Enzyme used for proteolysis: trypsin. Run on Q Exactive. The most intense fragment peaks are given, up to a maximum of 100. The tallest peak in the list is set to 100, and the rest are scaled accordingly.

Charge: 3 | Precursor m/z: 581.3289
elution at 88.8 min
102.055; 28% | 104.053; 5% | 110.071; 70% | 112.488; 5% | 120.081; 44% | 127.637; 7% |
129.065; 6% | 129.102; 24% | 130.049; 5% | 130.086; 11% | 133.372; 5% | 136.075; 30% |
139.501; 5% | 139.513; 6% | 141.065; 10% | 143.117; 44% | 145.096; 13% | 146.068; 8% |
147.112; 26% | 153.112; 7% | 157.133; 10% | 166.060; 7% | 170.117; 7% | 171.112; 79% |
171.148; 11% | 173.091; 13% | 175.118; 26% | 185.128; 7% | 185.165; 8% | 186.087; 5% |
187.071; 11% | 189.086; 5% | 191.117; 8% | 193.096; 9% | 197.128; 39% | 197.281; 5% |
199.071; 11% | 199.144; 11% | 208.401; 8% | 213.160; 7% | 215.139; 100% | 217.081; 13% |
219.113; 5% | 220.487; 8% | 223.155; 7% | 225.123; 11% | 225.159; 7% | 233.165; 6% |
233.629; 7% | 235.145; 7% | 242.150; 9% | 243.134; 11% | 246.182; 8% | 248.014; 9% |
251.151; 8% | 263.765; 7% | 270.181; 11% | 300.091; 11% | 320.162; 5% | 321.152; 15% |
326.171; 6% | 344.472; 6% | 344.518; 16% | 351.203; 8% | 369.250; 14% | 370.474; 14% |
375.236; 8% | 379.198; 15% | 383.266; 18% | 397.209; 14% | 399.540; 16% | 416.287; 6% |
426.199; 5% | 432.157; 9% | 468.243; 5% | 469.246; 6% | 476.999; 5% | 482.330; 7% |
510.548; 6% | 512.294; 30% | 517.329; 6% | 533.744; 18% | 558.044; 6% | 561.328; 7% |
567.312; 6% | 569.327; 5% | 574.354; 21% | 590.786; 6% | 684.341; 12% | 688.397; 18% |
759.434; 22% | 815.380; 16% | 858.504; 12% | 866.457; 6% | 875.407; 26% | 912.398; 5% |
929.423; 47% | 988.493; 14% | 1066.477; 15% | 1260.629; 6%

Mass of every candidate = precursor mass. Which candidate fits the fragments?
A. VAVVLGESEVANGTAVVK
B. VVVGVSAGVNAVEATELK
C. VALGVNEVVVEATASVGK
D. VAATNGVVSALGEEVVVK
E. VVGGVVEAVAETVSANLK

Answer: A

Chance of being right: 99%
Matched peaks: 147.112: y1+ +K, 246.182: y2+ +V, 416.287: y4+ +AV, 517.329: y5+ +T, 574.354: y6+ +G, 688.397: y7+ +N, 759.434: y8+ +A, 858.504: y9+ +V, 1260.629: y13+, 171.112: b2+ +VA, 270.181: b3+ +V, 369.250: b4+ +V, 482.330: b5+ +L, 129.102: y1-H2O+, 130.086: y1-NH3+, 866.457: b9-H2O+, 143.117: a2+, 383.266: int(AVVL), 102.055: immonium E
Probably mixed in: ELTAFLHNMGDHVTR/3 at m/z 580.96, with 175.118: y1+, 243.134: b2+, 375.236: y3+, 512.294: y4+, 684.341: y6+, 815.380: y7+, 929.423: y8+, 1066.477: y9+